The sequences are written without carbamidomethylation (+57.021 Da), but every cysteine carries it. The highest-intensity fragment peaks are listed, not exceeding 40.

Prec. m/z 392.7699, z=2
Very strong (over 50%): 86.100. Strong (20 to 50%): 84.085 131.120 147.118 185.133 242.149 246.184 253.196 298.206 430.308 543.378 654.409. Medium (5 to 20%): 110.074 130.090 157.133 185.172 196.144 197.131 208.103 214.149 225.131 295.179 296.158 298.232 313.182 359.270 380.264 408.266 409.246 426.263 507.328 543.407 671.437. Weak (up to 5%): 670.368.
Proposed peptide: IQIALVK
Confidence: 99%
Modified residues: none; Molecular formula: C37H69N9O9; Theoretical neutral mass: 783.5218 Da; Precursor error: +4.4 ppm; Explained intensity: 29%; Bond coverage: 5 of 6; Observed mass: 783.525 Da; Stretches of unproven order: V6-K7
Labelled peaks: 242.149: b2, 430.308: y4, 543.378: y5, 246.184: y2, 654.409: y6-NH3, 359.270: y3, 671.437: y6, 409.246: b4-NH3, 408.266: b4-H2O, 426.263: b4

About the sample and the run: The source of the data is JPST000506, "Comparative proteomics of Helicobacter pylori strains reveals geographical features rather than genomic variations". Conditions of this sample: organism: Helicobacter pylori. Proteolytic enzyme: trypsin.